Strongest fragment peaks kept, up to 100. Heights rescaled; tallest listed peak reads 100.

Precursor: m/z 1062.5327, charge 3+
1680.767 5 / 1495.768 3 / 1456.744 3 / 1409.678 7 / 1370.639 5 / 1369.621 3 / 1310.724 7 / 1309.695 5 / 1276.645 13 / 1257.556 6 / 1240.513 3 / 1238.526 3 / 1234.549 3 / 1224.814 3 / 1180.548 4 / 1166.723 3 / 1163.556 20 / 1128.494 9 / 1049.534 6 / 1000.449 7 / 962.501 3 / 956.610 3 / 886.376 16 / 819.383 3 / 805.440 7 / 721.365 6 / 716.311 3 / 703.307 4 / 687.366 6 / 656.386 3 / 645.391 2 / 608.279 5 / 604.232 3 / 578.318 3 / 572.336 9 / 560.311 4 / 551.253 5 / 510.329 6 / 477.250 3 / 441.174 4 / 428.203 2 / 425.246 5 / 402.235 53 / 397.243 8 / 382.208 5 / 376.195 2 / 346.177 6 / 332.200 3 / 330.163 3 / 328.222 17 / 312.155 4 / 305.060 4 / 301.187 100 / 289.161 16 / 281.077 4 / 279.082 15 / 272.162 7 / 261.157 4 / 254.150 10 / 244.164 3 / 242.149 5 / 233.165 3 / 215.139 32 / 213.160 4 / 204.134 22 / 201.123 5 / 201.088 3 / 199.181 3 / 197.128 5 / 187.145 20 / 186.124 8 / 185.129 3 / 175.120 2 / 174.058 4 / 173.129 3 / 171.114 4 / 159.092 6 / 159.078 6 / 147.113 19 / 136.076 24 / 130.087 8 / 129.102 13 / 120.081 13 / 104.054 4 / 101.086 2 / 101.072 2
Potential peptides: {"TILYSLNPNDNYVIASMINSFQDGITPGK": "99%"}
Modified residues: none
Monoisotopic mass: 3184.5751 Da
Precursor mass error: +0.4 ppm
Bond coverage: 14 of 28
From protein: Uronate isomerase (uxaC, O34808)
Position in protein: 345-373
Species: Bacillus subtilis
Ion assignments:
147.113,y1
204.134,y2
301.187,y3
402.235,y4
572.336,y6
687.366,y7
962.501,y9
1049.534,y10
1163.556,y11
1276.645,y12
215.139,b2
328.222,b3
578.318,b5
805.440,b7
129.102,y1-H2O
130.087,y1-NH3
186.124,y2-H2O
197.128,b2-H2O
560.311,b5-H2O
187.145,a2
159.078,AS internal
171.114,GI internal
173.129,SL-CO internal
185.129,IA internal
201.123,SL internal
213.160,VI internal
254.150,IAS-H2O internal
272.162,IAS internal
441.174,NPND internal
604.232,PNDNY internal
703.307,PNDNYV internal
101.072,Q immonium
104.054,M immonium
120.081,F immonium
136.076,Y immonium

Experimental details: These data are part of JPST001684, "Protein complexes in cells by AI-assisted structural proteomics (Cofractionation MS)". Sample from Bacillus subtilis subsp. subtilis str. 168. Recorded for this sample: strain: 168. The peptides result from digestion with trypsin. Note that the instrument was Q Exactive.